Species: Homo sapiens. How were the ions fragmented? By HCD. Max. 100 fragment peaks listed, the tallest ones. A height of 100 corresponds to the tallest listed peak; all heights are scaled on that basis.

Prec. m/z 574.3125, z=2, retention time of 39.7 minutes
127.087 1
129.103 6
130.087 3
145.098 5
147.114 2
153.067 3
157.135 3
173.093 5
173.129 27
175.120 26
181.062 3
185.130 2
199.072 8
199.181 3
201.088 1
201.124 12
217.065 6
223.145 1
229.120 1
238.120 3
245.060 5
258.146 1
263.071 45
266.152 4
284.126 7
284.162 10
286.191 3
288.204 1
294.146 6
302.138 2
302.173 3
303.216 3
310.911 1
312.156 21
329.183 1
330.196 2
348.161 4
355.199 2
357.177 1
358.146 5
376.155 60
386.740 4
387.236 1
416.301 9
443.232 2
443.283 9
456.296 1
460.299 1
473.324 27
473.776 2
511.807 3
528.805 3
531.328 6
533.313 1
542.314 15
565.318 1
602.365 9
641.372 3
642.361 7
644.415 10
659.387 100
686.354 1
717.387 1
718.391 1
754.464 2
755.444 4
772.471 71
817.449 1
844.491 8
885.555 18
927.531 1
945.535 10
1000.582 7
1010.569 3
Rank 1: M[+15.9949]DLLGEGLKR (99%)
PTMs: oxidation on M1; Calculated mass: 1146.6067 Da; Protein: Arginine--tRNA ligase, cytoplasmic (RARS1, P54136); Observed mass: 1146.610 Da; Stretches of unproven order: none
Peaks accounted for:
175.12: y1
199.07: b2-CH4SO
201.12: internal DL-CO
229.12: internal DL
245.06: b2-H2O
263.07: b2
286.19: y2-NH3
303.22: y2
312.16: b3-CH4SO
330.20: y6^2
348.16: a3
357.18: internal LGEG
358.15: b3-H2O
376.16: b3
386.74: y7^2
416.30: y3
443.28: y8^2
456.30: y4-NH3
473.32: y4
542.31: prec-CH4SO^2
602.37: y5
641.37: y6-H2O
642.36: y6-NH3
659.39: y6
754.46: y7-H2O
755.44: y7-NH3
772.47: y7
885.56: y8
1000.58: y9